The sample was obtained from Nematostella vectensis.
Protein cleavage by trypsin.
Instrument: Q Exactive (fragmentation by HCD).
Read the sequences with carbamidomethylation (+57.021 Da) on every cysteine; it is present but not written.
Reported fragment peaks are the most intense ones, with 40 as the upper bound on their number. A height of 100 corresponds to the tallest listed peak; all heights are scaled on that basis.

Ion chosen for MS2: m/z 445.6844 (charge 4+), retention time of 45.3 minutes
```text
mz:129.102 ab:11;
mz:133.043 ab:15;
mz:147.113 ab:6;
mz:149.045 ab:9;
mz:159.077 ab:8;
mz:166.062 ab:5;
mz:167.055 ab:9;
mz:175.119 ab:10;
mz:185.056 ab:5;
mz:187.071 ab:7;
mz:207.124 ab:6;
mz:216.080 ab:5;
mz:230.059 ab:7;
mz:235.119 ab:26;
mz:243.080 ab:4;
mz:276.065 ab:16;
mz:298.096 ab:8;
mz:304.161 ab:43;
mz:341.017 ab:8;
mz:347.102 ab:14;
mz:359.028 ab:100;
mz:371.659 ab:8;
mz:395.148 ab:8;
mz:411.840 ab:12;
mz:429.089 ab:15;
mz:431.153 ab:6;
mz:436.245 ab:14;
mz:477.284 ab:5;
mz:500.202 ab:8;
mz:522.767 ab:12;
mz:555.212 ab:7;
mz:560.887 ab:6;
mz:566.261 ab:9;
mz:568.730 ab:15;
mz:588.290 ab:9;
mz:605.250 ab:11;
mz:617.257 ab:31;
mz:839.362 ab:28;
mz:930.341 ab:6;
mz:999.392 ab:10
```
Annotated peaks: 175.119 [y1], 304.161 [y2], 605.250 [y5], 371.659 [y6++], 839.362 [y7], 999.392 [y8], 500.202 [y8++], 568.730 [y9++], 617.257 [y10++], 411.840 [y10+++], 560.887 [y14+++], 347.102 [CDA internal], 395.148 [PHC internal], 133.043 [C(cam) immonium]
Peptide matches:
  VCDATPHCPHGEDER | 99%
PTMs: only the fixed ones
Monoisotopic mass: 1778.7101 Da
Precursor error: -0.9 ppm
Matched intensity: 40%
Bond coverage: 9 of 14
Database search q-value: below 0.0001
Protein match: EGF-like domain-containing protein (NEMVEDRAFT_v1g96560, A7RXB8)
Location: 272-286
Protein's organism: Nematostella vectensis
Stretches of unproven order: C2-T5, G11-D13